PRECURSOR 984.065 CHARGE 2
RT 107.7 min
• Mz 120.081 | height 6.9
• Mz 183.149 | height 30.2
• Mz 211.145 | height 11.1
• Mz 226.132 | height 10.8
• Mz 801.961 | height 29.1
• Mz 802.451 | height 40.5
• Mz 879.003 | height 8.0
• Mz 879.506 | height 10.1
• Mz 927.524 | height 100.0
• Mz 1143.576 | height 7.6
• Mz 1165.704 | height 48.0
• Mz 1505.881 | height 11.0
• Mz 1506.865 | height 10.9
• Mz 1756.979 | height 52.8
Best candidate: LPPGPPGWPVVGNLLQVAR, probability 0.90
Elemental formula: C93H147N25O22 | Share of listed intensity explained: 80% | Organism: Solanum lycopersicum | Precursor neutral mass: 1966.115 Da | Residues whose order the peaks leave open: P3-G4, P6-W8, P9-R19
Labelled peaks:
- a2, 183.149
- b2, 211.145
- y15++, 801.961
- y17++, 879.003
- y17++ iso1, 879.506
- y18++, 927.524
- y11, 1165.704
- y14, 1505.881
- y17, 1756.979

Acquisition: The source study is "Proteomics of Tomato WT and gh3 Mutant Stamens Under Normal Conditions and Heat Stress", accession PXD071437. Organism: Solanum lycopersicum. Enzymatic digestion was performed using trypsin. Instrument of acquisition: Q Exactive.